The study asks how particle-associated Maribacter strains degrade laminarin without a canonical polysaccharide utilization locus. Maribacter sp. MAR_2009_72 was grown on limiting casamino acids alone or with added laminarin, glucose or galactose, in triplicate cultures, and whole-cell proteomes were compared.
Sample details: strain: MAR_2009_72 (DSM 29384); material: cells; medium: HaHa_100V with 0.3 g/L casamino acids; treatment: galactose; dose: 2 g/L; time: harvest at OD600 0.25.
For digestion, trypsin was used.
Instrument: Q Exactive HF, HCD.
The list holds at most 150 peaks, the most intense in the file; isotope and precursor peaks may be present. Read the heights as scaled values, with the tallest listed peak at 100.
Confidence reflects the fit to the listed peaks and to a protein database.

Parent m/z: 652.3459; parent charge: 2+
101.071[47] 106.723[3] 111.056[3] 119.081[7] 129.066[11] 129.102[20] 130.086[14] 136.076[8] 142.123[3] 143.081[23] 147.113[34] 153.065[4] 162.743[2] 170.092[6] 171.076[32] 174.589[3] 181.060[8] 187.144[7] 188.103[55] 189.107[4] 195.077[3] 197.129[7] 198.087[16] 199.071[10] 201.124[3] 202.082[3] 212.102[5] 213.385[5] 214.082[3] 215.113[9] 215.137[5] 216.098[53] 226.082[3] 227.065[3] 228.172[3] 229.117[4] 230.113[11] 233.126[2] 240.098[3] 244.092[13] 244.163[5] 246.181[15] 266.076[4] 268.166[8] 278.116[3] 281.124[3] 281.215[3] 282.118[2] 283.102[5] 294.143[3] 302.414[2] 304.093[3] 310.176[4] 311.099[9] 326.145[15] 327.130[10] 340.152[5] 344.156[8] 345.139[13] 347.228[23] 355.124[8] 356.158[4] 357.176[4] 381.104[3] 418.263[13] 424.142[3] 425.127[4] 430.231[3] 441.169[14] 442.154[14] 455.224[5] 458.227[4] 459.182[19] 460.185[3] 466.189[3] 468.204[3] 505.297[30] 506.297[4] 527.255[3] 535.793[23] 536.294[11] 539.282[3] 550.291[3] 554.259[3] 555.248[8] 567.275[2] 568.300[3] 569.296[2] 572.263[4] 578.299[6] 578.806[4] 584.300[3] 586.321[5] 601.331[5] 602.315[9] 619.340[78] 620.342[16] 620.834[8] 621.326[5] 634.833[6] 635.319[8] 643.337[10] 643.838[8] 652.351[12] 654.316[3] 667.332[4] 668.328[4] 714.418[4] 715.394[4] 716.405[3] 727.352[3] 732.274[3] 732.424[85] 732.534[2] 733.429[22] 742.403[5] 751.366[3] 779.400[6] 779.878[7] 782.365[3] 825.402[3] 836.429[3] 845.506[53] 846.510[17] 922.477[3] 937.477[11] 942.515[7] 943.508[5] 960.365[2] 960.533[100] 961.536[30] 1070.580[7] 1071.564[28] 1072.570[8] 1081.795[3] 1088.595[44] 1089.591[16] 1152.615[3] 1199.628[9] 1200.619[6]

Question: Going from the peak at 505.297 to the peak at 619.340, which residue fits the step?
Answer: Here the gap is 114.043, a match for asparagine (N) with its residue mass of 114.043.

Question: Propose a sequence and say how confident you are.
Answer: NTQDLLNSATVK
Confidence in the match: near certain

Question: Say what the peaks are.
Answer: 101.07 (imm. Q); 129.10 (y1-H2O); 130.09 (y1-NH3); 147.11 (y1); 188.10 (a2); 189.11 (a2+i); 198.09 (b2-H2O); 199.07 (b2-NH3); 201.12 (internal TV); 202.08 (internal NS); 212.10 (internal TQ-H2O); 216.10 (b2); 228.17 (y2-H2O); 229.12 (internal DL); 230.11 (internal TQ); 244.09 (internal QD); 246.18 (y2); 310.18 (y6^2); 326.15 (b3-H2O); 327.13 (b3-NH3); 344.16 (b3); 345.14 (internal TQD); 347.23 (y3); 357.18 (internal QDL); 418.26 (y4); 441.17 (b4-H2O); 442.15 (b4-NH3); 458.23 (internal TQDL); 459.18 (b4); 460.19 (b4+i); 505.30 (y5); 506.30 (y5+i); 535.79 (y10-H2O^2); 536.29 (y10-H2O^2+i); 554.26 (b5-H2O); 572.26 (b5); 586.32 (y11-H2O^2); 601.33 (y6-H2O); 602.32 (y6-NH3); 619.34 (y6); 620.34 (y6+i); 643.34 (p-H2O^2); 643.84 (p-H2O^2+i); 714.42 (y7-H2O); 715.39 (y7-NH3); 732.42 (y7); 733.43 (y7+i); 782.37 (b7-NH3); 845.51 (y8); 846.51 (y8+i); 942.52 (y9-H2O); 960.53 (y9); 961.54 (y9+i); 1070.58 (y10-H2O); 1071.56 (y10-NH3); 1072.57 (y10-NH3+i); 1088.60 (y10); 1089.59 (y10+i)